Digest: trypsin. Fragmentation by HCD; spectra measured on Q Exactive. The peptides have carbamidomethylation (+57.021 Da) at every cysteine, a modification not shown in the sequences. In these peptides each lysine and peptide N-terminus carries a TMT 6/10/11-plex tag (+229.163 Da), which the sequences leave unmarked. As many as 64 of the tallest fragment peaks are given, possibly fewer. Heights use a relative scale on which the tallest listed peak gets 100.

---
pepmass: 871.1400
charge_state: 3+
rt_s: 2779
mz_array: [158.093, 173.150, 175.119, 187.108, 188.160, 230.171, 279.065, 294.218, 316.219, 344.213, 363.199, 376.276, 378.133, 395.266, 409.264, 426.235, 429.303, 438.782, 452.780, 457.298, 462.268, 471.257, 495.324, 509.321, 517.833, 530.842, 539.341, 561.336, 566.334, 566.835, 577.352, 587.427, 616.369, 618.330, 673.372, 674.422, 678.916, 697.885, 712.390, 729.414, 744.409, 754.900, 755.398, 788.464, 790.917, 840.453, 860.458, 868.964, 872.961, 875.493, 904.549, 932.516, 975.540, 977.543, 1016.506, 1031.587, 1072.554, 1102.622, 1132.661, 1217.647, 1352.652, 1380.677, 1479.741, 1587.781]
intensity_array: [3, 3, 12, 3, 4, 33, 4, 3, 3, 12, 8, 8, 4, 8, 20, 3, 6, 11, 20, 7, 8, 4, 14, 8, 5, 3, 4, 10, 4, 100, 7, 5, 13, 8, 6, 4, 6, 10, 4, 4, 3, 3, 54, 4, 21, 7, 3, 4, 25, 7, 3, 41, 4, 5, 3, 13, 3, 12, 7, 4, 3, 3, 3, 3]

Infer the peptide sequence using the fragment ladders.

Taking the precursor at m/z 871.1400 with its charge of 3+, we get a neutral mass of 2610.398 Da.

For the y series, read from the C-terminus and start from water plus a proton (19.018):
y1 175.119: +156.101 = R
y3 363.199: +188.080 = maybe G + M, or S + T; order not shown
y4 462.268: +99.069 = V
y5 561.336: +99.068 = V
y6 674.422: +113.086 = L/I
y7 788.464: +114.042 = N
y8 875.493: +87.029 = S
y9 932.516: +57.023 = G
y10 1031.587: +99.071 = V
y11 1102.622: +71.035 = A
y12 1217.647: +115.025 = D
y13 1380.677: +163.030 = M(+31.99)
y14 1479.741: +99.064 = V
Gap from the last y ion to MH+: 1131.66 = a gap (residues unknown)

The b ions, taken from the N-terminus, build up from a proton (1.007):
b1 587.427: +586.420 = K(+229.16) with the terminal +229.16
b? 904.549: +317.122 = maybe M + W; order not shown
b? 1132.661: +228.112 = maybe D + L/I, or E + V, or M + P; order not shown

Sequence with mass gaps: K[317.122][228.112]VM[+31.9898]DAVGSNLVV[188.080]R. L = Leu or Ile.

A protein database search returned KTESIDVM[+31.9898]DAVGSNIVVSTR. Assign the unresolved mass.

317.122: TES, 317.122 by calculation
228.112: ID, 228.111 by calculation
188.080: ST, 188.080 by calculation
Its calculated mass is 2610.394 Da, and the precursor gives 2610.398.

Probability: 90%
Identified fragments: 158.093 [y1-NH3+] | 175.119 [y1+] | 187.108 [VS internal] | 230.171 [tag ion] | 279.065 [M[+31.9898]D internal] | 294.218 [b1++] | 363.199 [y3+] | 378.133 [DVM[+31.9898] internal] | 409.264 [b3++] | 452.780 [b4++] | 462.268 [y4+] | 509.321 [b5++] | 561.336 [y5+] | 566.835 [b6++] | 587.427 [b1+] | 616.369 [b7++] | 674.422 [y6+] | 697.885 [b8++] | 755.398 [b9++] | 788.464 [y7+] | 790.917 [b10++] | 840.453 [b11++] | 868.964 [b12++] | 875.493 [y8+] | 904.549 [b4+] | 932.516 [y9+] | 1031.587 [y10+] | 1102.622 [y11+] | 1132.661 [b6+] | 1217.647 [y12+] | 1380.677 [y13+] | 1479.741 [y14+]